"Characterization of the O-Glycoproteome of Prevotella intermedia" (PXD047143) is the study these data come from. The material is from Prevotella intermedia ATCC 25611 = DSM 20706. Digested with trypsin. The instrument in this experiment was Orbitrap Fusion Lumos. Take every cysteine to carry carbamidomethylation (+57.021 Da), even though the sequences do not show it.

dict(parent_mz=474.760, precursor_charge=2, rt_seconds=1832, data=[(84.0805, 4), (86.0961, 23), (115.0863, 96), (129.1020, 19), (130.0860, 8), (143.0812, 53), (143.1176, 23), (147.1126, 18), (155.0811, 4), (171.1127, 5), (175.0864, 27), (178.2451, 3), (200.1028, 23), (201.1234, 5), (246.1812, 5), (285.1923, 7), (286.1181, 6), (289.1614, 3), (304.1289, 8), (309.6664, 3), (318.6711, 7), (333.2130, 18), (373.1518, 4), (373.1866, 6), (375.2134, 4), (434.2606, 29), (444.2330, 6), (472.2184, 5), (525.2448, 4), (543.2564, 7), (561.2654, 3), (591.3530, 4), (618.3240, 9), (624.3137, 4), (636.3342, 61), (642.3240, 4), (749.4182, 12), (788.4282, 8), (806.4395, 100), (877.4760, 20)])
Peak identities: 84.0805: imm K-NH3; 86.0961: imm L/I; 115.0863: a2; 129.1020: y1-H2O; 130.0860: y1-NH3; 143.0812: b2; 143.1176: internal GL-CO; 147.1126: y1; 171.1127: internal GL; 200.1028: b3; 246.1812: y2; 286.1181: internal W(+15.99)T-H2O; 304.1289: internal W(+15.99)T; 309.6664: y5-H2O^2+; 318.6711: y5^2+; 333.2130: y3; 373.1866: internal GLW(+15.99); 375.2134: y6^2+; 434.2606: y4; 618.3240: y5-H2O; 636.3342: y5; 749.4182: y6; 788.4282: y7-H2O; 806.4395: y7; 877.4760: y8
Proposed peptides:
- AAGLW(+15.99)TSVK (confidence 0.90)
PTMs: oxidation on W5
Elemental formula: C43H69N11O13
Theoretical neutral mass: 947.5076 Da
Matched intensity: 86%
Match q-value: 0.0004